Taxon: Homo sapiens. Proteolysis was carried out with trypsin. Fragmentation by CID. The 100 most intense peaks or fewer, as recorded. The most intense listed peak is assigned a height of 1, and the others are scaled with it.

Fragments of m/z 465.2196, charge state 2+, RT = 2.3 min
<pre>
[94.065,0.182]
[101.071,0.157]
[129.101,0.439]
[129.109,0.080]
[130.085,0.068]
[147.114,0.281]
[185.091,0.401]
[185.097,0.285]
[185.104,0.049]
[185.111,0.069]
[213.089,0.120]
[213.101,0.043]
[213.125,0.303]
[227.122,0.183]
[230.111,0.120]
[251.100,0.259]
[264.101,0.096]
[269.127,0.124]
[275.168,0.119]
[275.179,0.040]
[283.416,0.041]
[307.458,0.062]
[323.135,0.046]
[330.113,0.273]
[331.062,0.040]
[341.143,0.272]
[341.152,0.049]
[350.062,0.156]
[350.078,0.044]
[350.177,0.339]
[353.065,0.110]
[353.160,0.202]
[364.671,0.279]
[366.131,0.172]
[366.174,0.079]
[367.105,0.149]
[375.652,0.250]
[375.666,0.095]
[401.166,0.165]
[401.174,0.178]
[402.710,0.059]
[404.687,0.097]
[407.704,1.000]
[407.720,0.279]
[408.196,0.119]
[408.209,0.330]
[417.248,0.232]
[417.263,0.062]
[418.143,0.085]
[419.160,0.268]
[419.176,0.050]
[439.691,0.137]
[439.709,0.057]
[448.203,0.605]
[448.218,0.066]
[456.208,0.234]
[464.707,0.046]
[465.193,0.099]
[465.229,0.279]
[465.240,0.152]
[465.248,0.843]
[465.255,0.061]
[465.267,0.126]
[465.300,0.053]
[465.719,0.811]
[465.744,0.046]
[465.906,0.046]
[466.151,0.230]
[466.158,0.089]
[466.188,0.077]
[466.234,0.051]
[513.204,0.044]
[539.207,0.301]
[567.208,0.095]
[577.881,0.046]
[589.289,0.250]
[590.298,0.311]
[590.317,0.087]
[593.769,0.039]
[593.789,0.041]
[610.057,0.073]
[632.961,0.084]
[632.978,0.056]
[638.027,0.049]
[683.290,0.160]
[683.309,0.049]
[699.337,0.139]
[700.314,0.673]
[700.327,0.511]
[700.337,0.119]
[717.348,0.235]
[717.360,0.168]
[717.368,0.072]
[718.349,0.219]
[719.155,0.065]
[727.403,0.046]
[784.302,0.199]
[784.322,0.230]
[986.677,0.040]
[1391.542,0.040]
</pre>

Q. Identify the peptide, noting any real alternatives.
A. DPQGDAAQK - high

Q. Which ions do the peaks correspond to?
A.
| m/z | ion |
|---|---|
| 407.704 | y8²⁺ |
| 700.327 | y7-NH3 |
| 129.101 | y1-H2O |
| 185.091 | a2 |
| 350.177 | y7-H2O²⁺ |
| 408.209 | y8²⁺ iso1 |
| 147.114 | y1 |
| 341.143 | b3 |
| 589.289 | y6 |
| 717.348 | y7 |
| 456.208 | p-H2O²⁺ |
| 417.248 | y4 |
| 718.349 | y7 iso1 |
| 101.071 | Imm-Q |
| 699.337 | y7-H2O |
| 213.089 | b2 |
| 275.168 | y2 |
| 700.337 | y7-H2O iso1 |
| 567.208 | b6-NH3 |
| 130.085 | y1-NH3 |
| 323.135 | b3-H2O |
| 513.204 | b5 |

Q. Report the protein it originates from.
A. Alpha-1-antitrypsin (SERPINA1, P01009), residues 26 to 34.

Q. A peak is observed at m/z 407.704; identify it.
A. m/z 407.704 represents y8²⁺, namely the last 8 residues (PQGDAAQK), charge 2+.

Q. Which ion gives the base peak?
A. The ion y8²⁺ gives the peak at m/z 407.704; it corresponds to the last 8 residues (PQGDAAQK), charge 2+.